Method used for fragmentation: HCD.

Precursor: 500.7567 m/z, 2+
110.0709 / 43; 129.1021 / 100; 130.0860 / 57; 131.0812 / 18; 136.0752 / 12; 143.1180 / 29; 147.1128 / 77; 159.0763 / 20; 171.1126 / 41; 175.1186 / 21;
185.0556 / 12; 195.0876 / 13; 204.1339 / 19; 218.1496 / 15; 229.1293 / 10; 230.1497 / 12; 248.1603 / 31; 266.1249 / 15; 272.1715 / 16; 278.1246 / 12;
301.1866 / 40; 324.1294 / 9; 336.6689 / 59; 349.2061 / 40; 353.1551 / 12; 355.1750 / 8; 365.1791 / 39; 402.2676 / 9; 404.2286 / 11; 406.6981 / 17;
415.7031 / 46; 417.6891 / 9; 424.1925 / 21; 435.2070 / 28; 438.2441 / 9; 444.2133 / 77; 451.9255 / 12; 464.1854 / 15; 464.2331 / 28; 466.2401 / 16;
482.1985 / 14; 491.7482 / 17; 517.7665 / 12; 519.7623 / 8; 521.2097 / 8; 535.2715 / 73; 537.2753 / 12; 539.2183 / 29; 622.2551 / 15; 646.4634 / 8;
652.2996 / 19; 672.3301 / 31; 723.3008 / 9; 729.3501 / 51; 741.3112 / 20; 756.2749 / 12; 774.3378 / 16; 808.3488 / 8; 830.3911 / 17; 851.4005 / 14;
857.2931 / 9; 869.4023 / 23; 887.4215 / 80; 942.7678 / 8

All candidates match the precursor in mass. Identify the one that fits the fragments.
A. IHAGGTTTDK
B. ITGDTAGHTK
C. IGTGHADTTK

Answer: C
In terms of matched b and y ions, the counts are 5 for A, 6 for B and 17 for C.

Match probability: 99%
Fragment annotation:
147.1128  y1
248.1603  y2
349.2061  y3
464.2331  y4
535.2715  y5
672.3301  y6
336.6689  y6 2+
729.3501  y7
365.1791  y7 2+
830.3911  y8
415.7031  y8 2+
887.4215  y9
444.2133  y9 2+
171.1126  b2
466.2401  b5
537.2753  b6
652.2996  b7
129.1021  y1-H2O
130.0860  y1-NH3
230.1497  y2-H2O
406.6981  y8-H2O 2+
869.4023  y9-H2O
435.2070  y9-H2O 2+
143.1180  a2
438.2441  a5
491.7482  p-H2O 2+
131.0812  int GT-CO
159.0763  int GT
195.0876  int GH
266.1249  int GHA
324.1294  int HAD
353.1551  int GTGH
110.0709  immonium H